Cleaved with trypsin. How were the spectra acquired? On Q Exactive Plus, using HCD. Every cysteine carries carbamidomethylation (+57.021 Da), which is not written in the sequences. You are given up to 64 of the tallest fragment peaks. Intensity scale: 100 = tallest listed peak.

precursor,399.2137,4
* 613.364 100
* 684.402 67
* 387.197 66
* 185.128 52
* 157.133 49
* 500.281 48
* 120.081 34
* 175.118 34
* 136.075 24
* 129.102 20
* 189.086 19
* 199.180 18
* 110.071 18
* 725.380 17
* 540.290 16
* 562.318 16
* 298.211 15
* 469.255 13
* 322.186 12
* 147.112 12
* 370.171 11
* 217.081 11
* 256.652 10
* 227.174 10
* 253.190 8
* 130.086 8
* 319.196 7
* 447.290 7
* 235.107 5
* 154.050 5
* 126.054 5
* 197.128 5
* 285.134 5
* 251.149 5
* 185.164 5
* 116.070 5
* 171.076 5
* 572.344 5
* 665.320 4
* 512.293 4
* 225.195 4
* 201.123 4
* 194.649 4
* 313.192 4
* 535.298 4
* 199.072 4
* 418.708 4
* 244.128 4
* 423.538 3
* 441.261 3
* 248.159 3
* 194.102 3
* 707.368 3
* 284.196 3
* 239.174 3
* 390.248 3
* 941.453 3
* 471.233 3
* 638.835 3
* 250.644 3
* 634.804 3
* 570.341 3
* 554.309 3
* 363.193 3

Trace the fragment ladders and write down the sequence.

Precursor record: m/z 399.2137 | charge 4+ | neutral mass 1592.826 Da.

Reading from the C-terminal end, the y series starts at water plus a proton (19.018):
y1 147.112: +128.094 = K
y2 248.159: +101.047 = T
y3 319.196: +71.037 = A
y4 447.290: +128.094 = K
y5 562.318: +115.028 = perhaps D
y6 725.380: +163.062 = Y
y8 941.453: +216.073 = maybe D + T, or E + S; order not shown
What is left from the last y ion to MH+: 652.38 = residues left unassigned

The b ions, taken from the N-terminus, build up from a proton (1.007):
b2 185.128: +184.121 = maybe A + L/I; order not shown
b3 322.186: +137.058 = H
b4 469.255: +147.069 = F
b5 540.290: +71.035 = A

From b 540.290, y 941.453 and the neutral mass: 113.10 = L/I

These singly charged ions give only part of the sequence: [184.121 Da]HFAL[216.073 Da]Y[115.028 Da]KATK. I and L are not distinguished.

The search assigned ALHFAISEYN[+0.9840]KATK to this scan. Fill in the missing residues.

184.121: AL, 184.121 by calculation
216.073: SE, 216.075 by calculation
115.028: N[+0.9840], 115.027 by calculation
Total: 1592.820 Da calculated, 1592.826 Da from the precursor.

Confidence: very strong, 99%
Peak labels: 185.128 = b2, 157.133 = a2, 120.081 = imm(F), 136.075 = imm(Y), 129.102 = y1-H2O, 110.071 = imm(H), 725.380 = y6, 540.290 = b5, 562.318 = y5, 469.255 = b4, 322.186 = b3, 147.112 = y1, 130.086 = y1-NH3, 319.196 = y3, 447.290 = y4, 116.070 = y2-NH3++, 665.320 = b12-NH3++, 512.293 = a5, 418.708 = y7-H2O++, 441.261 = a4, 248.159 = y2, 707.368 = y6-H2O, 941.453 = y8, 471.233 = y8++, 363.193 = y6++